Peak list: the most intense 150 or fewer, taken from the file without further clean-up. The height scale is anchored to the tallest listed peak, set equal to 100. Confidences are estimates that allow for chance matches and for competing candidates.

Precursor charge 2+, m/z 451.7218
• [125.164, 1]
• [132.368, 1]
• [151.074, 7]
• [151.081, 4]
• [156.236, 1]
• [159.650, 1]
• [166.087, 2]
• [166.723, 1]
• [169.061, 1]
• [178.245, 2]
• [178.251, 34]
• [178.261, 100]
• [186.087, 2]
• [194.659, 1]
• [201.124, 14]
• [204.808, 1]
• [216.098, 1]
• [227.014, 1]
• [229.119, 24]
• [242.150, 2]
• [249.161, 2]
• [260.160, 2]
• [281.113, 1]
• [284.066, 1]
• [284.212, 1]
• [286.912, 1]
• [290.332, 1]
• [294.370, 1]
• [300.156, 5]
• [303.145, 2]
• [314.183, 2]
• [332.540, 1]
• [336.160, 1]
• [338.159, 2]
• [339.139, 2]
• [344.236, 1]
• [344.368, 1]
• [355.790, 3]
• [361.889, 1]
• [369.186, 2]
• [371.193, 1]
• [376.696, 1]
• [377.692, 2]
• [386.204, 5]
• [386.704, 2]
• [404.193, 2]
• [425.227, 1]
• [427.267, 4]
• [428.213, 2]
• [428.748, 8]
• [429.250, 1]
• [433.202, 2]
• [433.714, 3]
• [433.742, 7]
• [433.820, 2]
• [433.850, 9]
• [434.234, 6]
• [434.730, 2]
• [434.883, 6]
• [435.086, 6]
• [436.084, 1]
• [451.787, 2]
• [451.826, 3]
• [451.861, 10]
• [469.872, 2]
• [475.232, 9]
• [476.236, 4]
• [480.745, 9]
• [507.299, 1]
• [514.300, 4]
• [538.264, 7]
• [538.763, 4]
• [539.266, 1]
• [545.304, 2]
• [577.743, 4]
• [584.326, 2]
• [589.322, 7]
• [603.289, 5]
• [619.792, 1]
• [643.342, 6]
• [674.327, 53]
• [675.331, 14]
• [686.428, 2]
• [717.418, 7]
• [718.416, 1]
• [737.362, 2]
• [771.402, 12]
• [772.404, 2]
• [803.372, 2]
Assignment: VEAQATHF
Probability correct: 0.99
Next best: none
Elemental formula: C40H59N11O13 | Theoretical neutral mass: 901.4294 Da | Precursor error: -0.4 ppm | Backbone bonds with an ion: 7 of 7 | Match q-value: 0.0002 | From protein: Arf-GAP with coiled-coil, ANK repeat and PH domain-containing protein 1 (ACAP1, Q15027) | Location: 196-203 | Taxon: Homo sapiens | Precursor neutral mass: 901.429 Da | Residues the ladder does not order: none
Interpreted peaks: 166.087 (y1) | 201.124 (a2) | 229.119 (b2) | 300.156 (b3) | 303.145 (y2) | 369.186 (b7^2+) | 404.193 (y3) | 428.213 (b4) | 475.232 (y4) | 476.236 (y4 13C) | 603.289 (y5) | 674.327 (y6) | 675.331 (y6 13C) | 737.362 (b7) | 803.372 (y7)

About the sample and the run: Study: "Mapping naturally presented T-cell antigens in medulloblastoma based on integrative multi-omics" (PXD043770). Sample species: Homo sapiens. Conditions of this sample: material: brain tumor tissue; clinical group: medulloblastoma; extract: HLA class I immunoprecipitation (W6/32). Take into account that no protease digestion was applied to these peptides. The instrument was Orbitrap Fusion Lumos, and the fragmentation method was CID.